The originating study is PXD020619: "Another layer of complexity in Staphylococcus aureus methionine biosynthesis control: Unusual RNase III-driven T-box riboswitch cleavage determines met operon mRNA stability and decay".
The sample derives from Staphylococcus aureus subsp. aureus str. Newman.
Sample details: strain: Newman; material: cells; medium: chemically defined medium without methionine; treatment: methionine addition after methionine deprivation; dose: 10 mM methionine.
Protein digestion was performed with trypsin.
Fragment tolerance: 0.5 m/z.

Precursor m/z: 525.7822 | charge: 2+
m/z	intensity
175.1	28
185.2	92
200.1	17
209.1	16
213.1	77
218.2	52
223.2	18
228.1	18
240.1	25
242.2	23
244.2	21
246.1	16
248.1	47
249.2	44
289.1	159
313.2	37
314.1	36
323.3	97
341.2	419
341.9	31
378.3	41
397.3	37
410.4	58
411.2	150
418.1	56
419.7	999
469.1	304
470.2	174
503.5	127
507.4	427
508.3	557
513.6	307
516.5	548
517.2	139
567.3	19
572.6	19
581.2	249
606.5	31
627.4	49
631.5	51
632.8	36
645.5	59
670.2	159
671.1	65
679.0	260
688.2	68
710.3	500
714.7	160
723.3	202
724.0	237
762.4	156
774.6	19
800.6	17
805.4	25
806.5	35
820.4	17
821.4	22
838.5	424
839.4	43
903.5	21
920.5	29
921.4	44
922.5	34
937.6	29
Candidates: {"IVKEYENR": 0.99}
PTMs: none
Calculated mass: 1049.5506 Da
Explained intensity: 52%
Organism: Staphylococcus aureus
Order taken from the database: none
Peak identities: y1 (175.1), a2 (185.2), b2 (213.1), y2 (289.1), a3 (313.2), b3-18 (323.3), b3 (341.2), y3 (418.1), y6^2 (419.7), y7^2 (469.1), prec-18^2 (516.5), y4 (581.2), y5 (710.3), b6 (762.4), y6-18 (820.4), y6-17 (821.4), y6 (838.5), y6 iso1 (839.4), y7-17 (920.5), y7 (937.6)